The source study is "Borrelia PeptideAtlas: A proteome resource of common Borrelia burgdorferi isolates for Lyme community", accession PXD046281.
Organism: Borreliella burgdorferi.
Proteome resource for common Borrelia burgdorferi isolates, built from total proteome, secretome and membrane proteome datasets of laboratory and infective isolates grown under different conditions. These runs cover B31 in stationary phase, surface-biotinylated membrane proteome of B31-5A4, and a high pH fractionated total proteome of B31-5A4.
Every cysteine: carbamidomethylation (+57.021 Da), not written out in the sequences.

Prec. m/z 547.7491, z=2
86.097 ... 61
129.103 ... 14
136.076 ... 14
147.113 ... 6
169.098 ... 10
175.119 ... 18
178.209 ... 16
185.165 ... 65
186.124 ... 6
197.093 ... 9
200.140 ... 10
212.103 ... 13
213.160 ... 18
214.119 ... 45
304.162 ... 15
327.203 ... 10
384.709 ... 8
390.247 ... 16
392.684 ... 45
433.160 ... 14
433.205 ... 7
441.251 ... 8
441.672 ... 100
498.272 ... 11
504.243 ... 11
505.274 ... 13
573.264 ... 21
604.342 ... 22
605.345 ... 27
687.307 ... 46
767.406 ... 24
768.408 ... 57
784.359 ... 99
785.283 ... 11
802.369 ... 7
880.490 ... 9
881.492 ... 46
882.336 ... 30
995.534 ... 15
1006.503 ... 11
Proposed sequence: IVPNS(+79.97)AEER
Posterior probability: 0.99
Other candidates: none in contention
Mods: phosphorylation on S5
Chemical formula: C42H72N13O19P
Error: +2.9 ppm
Matched intensity: 56%
Cleavages seen: 6 of 8
Neutral mass: 1093.484 Da
Residues whose order the peaks leave open: I1-V2, N4-S5
Ion assignments: [(86.097, "L/I immonium"), (175.119, "y1"), (185.165, "a2"), (212.103, "internal PN"), (213.160, "b2"), (304.162, "y2"), (392.684, "y7-H3PO4^2+"), (433.160, "y7-NH3^2+"), (433.205, "y3"), (441.672, "y7^2+"), (504.243, "y4"), (687.307, "y6-H3PO4"), (784.359, "y7-H3PO4"), (785.283, "y6"), (882.336, "y7")]